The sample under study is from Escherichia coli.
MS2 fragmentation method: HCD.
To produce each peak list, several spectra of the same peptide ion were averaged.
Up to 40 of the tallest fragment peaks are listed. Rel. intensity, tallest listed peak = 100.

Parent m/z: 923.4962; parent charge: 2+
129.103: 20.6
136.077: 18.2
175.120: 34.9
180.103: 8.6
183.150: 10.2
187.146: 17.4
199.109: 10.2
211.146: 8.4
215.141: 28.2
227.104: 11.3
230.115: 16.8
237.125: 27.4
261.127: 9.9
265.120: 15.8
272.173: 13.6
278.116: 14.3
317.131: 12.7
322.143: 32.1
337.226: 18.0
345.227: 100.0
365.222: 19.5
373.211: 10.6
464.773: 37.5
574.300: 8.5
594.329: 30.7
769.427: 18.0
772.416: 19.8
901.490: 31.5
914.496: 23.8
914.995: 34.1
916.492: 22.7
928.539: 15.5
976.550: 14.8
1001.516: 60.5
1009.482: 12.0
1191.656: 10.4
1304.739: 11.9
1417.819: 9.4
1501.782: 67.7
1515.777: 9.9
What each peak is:
175.120  y1
187.146  a2
215.141  b2
345.227  y3
464.773  y8^2
574.300  y5
914.496  prec-H2O^2
914.995  prec-NH3^2
928.539  y8
1501.782  b14
1515.777  y14-NH3
Shortlist: {"TLVSSAMIDRVVNDLGR": "probable"}
Modified residues: none; Theoretical neutral mass: 1844.9778 Da; Intensity explained: 42%; Protein's organism: Escherichia coli; Residues whose order the peaks leave open: T1-L2, V3-D9, R10-V12, N13-D14, L15-G16